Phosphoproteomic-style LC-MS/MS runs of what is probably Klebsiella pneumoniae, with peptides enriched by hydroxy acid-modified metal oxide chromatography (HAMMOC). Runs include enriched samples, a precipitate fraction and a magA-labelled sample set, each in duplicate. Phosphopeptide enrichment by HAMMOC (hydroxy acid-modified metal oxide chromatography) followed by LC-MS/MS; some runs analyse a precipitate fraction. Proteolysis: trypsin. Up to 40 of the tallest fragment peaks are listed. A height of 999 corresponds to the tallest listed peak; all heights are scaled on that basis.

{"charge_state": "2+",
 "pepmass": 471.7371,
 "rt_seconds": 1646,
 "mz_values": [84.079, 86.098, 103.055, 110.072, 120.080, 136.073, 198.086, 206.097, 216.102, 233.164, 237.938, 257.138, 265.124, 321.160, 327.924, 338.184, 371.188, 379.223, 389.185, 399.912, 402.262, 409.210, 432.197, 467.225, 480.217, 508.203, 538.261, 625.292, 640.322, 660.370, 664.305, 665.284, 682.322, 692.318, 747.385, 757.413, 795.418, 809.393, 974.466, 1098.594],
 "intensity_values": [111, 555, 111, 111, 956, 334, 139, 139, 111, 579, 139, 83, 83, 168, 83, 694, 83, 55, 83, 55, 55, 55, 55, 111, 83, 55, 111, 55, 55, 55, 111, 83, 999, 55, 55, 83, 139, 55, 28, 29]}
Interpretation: FIGSAEYR
Estimated probability: 0.99
Molecular formula: C43H63N11O13; Mass error: -1.1 ppm; Bonds covered: 6 of 7; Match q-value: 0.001; Stretches of unproven order: Y7-R8
Peak assignments: 86.098 is Imm-L/I | 120.080 is Imm-F | 198.086 is int(GSA-H2O) | 216.102 is int(GSA) | 233.164 is a2 | 321.160 is y2-NH3 | 338.184 is y2 | 467.225 is y3 | 538.261 is y4 | 625.292 is y5 | 664.305 is y6-H2O | 665.284 is y6-NH3 | 682.322 is y6 | 795.418 is y7